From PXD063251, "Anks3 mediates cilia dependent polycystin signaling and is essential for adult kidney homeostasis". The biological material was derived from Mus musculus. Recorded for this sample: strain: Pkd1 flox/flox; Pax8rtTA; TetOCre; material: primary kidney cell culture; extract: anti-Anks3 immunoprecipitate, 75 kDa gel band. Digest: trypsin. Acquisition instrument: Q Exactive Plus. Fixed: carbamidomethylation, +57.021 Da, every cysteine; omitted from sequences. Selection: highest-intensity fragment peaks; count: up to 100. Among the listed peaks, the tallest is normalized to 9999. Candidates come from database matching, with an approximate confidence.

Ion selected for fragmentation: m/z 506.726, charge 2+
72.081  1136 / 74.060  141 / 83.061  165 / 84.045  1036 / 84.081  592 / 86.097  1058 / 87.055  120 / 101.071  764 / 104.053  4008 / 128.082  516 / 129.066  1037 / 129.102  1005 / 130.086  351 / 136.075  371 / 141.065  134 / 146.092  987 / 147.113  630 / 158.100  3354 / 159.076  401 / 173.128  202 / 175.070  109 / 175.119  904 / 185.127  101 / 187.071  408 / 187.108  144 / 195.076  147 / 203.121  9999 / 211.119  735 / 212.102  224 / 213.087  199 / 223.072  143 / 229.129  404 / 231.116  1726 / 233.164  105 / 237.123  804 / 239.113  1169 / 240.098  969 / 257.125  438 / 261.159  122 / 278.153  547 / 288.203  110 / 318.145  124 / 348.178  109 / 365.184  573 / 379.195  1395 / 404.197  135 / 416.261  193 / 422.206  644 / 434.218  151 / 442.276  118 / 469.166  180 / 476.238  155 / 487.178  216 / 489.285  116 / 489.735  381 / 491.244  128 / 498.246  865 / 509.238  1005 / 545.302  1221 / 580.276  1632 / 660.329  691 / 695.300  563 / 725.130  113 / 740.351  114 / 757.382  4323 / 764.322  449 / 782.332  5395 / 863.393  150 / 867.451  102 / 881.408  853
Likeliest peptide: MVSDASGSMK
Assignment confidence: 99%
Calculated monoisotopic mass: 1011.4365 Da; Bonds covered: 9 of 9; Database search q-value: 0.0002; Organism: Mus musculus; Termini: one end was not made by the enzyme
Labelled peaks: y1 147.113; y2 278.153; y3 365.184; y4 422.206; y5 509.238; y6 580.276; y7 695.300; y8 782.332; y9 881.408; b2 231.116; b3 318.145; y1-H2O 129.102; y1-NH3 130.086; y4-H2O 404.197; y8-H2O 764.322; y9-H2O 863.393; a2 203.121; internal AS-H2O 141.065; internal AS 159.076; internal DA 187.071; internal VS 187.108; immonium V 72.081; immonium K-NH3 84.081; immonium M 104.053